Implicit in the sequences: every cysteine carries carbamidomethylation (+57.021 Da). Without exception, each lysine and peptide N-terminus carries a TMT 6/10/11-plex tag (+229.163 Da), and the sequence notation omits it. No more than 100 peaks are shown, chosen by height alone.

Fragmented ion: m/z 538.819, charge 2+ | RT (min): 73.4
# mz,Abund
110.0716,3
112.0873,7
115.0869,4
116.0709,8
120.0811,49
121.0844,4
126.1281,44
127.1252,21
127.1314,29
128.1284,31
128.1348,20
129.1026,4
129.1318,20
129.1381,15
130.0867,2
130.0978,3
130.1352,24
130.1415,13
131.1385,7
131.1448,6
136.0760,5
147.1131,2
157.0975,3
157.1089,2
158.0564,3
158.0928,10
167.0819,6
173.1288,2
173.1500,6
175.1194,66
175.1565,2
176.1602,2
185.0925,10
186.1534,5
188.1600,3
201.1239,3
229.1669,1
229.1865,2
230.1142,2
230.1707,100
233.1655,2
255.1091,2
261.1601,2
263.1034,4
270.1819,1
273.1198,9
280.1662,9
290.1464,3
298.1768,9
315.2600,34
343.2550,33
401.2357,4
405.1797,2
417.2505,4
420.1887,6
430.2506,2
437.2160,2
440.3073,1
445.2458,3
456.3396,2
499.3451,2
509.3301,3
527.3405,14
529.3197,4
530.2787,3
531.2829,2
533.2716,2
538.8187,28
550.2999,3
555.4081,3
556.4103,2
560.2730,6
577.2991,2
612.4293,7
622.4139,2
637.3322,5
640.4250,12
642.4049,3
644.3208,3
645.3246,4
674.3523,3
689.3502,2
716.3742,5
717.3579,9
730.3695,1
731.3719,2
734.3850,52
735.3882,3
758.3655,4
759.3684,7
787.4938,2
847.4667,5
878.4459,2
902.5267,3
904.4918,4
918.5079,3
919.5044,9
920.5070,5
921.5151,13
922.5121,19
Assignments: 175.1194 y1, 290.1464 y2, 437.2160 y3, 550.2999 y4, 637.3322 y5, 734.3850 y6, 343.2550 b1, 440.3073 b2, 527.3405 b3, 640.4250 b4, 787.4938 b5, 902.5267 b6, 157.1089 y1-H2O, 158.0928 y1-NH3, 273.1198 y2-NH3, 420.1887 y3-NH3, 533.2716 y4-NH3, 716.3742 y6-H2O, 717.3579 y6-NH3, 509.3301 b3-H2O, 622.4139 b4-H2O, 315.2600 a1, 499.3451 a3, 612.4293 a4, 538.8187 precursor++, 157.0975 int PS-CO, 167.0819 int PS-H2O, 173.1288 int SL-CO, 185.0925 int PS, 201.1239 int SL, 233.1655 int LF-CO, 261.1601 int LF, 263.1034 int FD, 280.1662 int PSL-H2O, 298.1768 int PSL, 445.2458 int PSLF, 560.2730 int PSLFD, 112.0873 imm(R-NH3), 120.0811 imm(F), 230.1707 tag ion, 126.1281 tag reporter, 127.1252 tag reporter, 127.1314 tag reporter, 128.1284 tag reporter, 128.1348 tag reporter, 129.1318 tag reporter, 129.1381 tag reporter, 130.1352 tag reporter, 130.1415 tag reporter, 131.1385 tag reporter, 131.1448 tag reporter, 121.0844 imm(F) iso1, 735.3882 y6 iso1
Candidate: IPSLFDR (secure)
PTMs: only the fixed ones; Calculated monoisotopic mass: 1075.6229 Da; Intensity explained: 81%; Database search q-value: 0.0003; Observed mass: 1075.623 Da; Residues whose order the peaks leave open: none

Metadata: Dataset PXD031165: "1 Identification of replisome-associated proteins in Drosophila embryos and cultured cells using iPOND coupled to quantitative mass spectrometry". Sample species: Drosophila melanogaster. Recorded for this sample: extract: iPOND streptavidin pull-down of EdU-labelled nascent chromatin; multiplexed conditions: EdU pulse and thymidine chase replicates. Proteolysis: trypsin. Spectra were acquired by HCD fragmentation.